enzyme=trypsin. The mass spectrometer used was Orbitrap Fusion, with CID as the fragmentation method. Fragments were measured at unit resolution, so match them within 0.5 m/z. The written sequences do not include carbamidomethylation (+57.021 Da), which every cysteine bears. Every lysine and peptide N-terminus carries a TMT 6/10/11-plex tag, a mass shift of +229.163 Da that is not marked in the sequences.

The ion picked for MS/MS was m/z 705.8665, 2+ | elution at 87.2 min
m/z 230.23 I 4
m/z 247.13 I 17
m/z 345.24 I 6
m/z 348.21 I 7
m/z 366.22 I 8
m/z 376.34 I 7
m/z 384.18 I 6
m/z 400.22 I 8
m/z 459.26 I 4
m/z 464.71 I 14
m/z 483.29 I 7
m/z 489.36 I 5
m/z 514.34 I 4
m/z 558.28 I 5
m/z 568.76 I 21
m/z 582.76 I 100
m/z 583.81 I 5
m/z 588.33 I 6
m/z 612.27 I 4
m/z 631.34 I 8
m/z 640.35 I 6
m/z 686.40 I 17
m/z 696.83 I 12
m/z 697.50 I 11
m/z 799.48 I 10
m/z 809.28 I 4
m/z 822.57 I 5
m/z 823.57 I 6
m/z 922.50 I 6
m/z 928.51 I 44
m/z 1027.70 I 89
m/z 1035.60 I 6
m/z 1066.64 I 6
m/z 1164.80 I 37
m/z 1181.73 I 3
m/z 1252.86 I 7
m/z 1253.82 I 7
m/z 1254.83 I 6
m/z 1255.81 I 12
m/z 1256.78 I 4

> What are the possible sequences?
DNVQIEVHPM
Chance of being right: 0.99
Other possibilities: -

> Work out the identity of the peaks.
  582.76 b8++
  1027.70 b7
  928.51 b6
  1164.80 b8
  686.40 b4
  247.13 y2
  696.83 prec-H2O++
  799.48 b5
  631.34 b9++
  366.22 y3-H2O
  483.29 y4
  1066.64 y9
  345.24 b1
  384.18 y3
  558.28 b3
  612.27 y5
  459.26 b2

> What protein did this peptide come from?
Band 7/Mec-2 family protein (PAPYR_6791, A0ABQ8UGX3), residues 231 to 240.

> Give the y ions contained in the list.
y2, y3, y4, y5 and y9.